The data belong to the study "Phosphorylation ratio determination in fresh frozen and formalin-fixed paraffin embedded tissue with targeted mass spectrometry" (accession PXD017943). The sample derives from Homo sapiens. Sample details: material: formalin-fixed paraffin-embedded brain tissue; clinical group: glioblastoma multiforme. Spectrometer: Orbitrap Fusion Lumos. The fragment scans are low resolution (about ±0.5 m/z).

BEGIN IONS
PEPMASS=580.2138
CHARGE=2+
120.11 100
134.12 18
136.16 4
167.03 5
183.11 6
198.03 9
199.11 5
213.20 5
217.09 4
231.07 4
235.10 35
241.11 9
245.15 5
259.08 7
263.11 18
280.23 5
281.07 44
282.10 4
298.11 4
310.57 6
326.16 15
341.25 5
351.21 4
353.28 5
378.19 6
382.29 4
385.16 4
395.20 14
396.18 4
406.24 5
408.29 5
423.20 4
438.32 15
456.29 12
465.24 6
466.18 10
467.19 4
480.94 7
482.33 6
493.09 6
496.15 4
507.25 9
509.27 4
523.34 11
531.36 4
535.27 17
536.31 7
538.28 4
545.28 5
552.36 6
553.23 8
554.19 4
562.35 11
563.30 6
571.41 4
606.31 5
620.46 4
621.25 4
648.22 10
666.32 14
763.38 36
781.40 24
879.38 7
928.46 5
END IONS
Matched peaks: y1+ +D = 134.12; y2+ +F = 281.07; y4+ +LD = 509.27; y5+ +P = 606.31; b2+ +EE = 259.08; b8+ = 879.38; y2-H2O+ = 263.11; y3-H2O+ = 378.19; b2-H2O+ = 241.11; b3-H2O+ = 298.11; b5-H3PO4+ = 456.29; b6-H3PO4+ = 553.23; b7-H3PO4+ = 666.32; b8-H3PO4+ = 781.40; b9-H3PO4+ = 928.46; a2+ = 231.07; immonium F = 120.11
Proposed sequence: EEGAS[+79.9663]PLDFD (0.99)
PTMs: phosphorylation on S5; Intensity explained: 44%; Species: Homo sapiens